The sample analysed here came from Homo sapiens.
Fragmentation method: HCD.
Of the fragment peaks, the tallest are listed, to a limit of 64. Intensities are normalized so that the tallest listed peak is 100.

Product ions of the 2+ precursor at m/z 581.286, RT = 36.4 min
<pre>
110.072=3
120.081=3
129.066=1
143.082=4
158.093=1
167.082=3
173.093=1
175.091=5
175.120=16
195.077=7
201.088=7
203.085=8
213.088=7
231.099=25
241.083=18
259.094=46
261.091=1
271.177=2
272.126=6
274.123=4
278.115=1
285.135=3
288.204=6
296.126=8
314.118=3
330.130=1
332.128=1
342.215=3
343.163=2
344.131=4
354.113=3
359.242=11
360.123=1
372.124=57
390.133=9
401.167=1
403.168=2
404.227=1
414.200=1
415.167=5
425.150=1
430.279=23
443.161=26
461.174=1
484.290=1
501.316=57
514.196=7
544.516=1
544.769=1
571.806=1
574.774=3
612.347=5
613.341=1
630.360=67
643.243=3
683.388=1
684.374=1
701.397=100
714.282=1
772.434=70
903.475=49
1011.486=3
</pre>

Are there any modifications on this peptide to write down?
Negative.

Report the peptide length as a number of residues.
It contains 11 residues.

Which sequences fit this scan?
EEMAAEAAALR (confidence 0.99)

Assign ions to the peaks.
internal AA 143.082; y1-NH3 158.093; internal AE-CO 173.093; internal MA-CO 175.091; y1 175.120; internal AE 201.088; internal MA 203.085; a2 231.099; b2-H2O 241.083; b2 259.094; internal EM 261.091; y2-NH3 271.177; internal AAE 272.126; internal MAA 274.123; y2 288.204; internal EMA-H2O 314.118; internal EMA 332.128; y3-NH3 342.215; internal AAEA 343.163; y3 359.242; b3-H2O 372.124; b3 390.133; internal EMAA 403.168; y4 430.279; b4-H2O 443.161; b4 461.174; y5-NH3 484.290; y5 501.316; b5-H2O 514.196; y6-H2O 612.347; y6 630.360; b6-H2O 643.243; y7-H2O 683.388; y7-NH3 684.374; y7 701.397; b7-H2O 714.282; y8 772.434; y9 903.475

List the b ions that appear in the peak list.
b2, b3 and b4.